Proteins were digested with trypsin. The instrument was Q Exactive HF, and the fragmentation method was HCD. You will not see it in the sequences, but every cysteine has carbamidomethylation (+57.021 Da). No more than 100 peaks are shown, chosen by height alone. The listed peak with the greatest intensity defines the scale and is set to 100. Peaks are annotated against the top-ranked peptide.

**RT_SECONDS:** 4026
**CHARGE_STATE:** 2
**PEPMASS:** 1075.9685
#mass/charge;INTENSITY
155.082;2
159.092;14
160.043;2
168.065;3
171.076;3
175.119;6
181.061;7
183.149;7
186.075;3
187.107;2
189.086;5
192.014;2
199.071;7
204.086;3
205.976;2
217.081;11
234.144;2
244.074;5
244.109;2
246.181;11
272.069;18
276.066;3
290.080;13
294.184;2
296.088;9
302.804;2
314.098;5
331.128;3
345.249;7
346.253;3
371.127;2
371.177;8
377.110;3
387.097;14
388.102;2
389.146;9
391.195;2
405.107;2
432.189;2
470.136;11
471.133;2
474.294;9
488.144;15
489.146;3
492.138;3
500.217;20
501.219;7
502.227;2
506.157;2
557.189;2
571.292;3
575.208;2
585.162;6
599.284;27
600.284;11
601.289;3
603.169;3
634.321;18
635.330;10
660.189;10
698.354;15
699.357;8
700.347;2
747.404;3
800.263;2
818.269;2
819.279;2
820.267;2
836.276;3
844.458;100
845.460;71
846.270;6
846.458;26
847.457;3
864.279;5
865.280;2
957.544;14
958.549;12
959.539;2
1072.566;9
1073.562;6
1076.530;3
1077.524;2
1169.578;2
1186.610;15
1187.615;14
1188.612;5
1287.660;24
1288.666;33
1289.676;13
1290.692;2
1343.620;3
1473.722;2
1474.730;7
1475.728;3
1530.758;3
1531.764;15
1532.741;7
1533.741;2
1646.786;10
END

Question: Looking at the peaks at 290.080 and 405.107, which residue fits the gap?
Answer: Peak-to-peak difference 115.027; matches aspartate (D), residue mass 115.027.

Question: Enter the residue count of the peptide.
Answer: Number of residues: 18.

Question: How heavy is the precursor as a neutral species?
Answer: 2149.922 Da, found by subtracting 1.00728 from the m/z and multiplying the difference by 2.

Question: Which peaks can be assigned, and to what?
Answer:
- 246.18: y2
- 345.25: y3
- 474.29: y4
- 634.32: y5
- 747.40: y6
- 844.46: y7
- 957.54: y8
- 1072.57: y9
- 1186.61: y10
- 1287.66: y11
- 1530.76: y13
- 290.08: b2
- 405.11: b3
- 506.16: b4
- 864.28: b7
- 1169.58: y10-NH3
- 272.07: b2-H2O
- 387.10: b3-H2O
- 488.14: b4-H2O
- 603.17: b5-H2O
- 660.19: b6-H2O
- 846.27: b7-H2O
- 377.11: a3
- 189.09: internal DT-CO
- 199.07: internal DT-H2O
- 217.08: internal DT
- 244.11: internal GW
- 276.07: internal CD
- 389.15: internal CEV
- 492.14: internal CDTD
- 500.22: internal PICE
- 599.28: internal PICEV
- 698.35: internal PICEVV
- 159.09: imm W
- 346.25: y3 isotope
- 388.10: b3-H2O isotope
- 489.15: b4-H2O isotope
- 501.22: internal PICE isotope
- 502.23: internal PICE 2nd isotope
- 600.28: internal PICEV isotope
- 601.29: internal PICEV 2nd isotope
- 635.33: y5 isotope
- 699.36: internal PICEVV isotope
- 845.46: y7 isotope
- 846.46: y7 2nd isotope
- 847.46: y7 3rd isotope
- 865.28: b7 isotope
- 958.55: y8 isotope
- 1073.56: y9 isotope
- 1187.62: y10 isotope
- 1188.61: y10 2nd isotope
- 1288.67: y11 isotope
- 1289.68: y11 2nd isotope

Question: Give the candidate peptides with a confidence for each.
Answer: ECDTDGWTNDIPICEVVK (very high, 99%)

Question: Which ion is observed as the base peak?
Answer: You are looking at y7 at m/z 844.458, which corresponds to the last 7 residues (PICEVVK), charge 1+.

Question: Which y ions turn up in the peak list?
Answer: y2, y3, y4, y5, y6, y7, y8, y9, y10, y11 and y13.

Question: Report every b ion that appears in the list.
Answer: b2, b3, b4 and b7.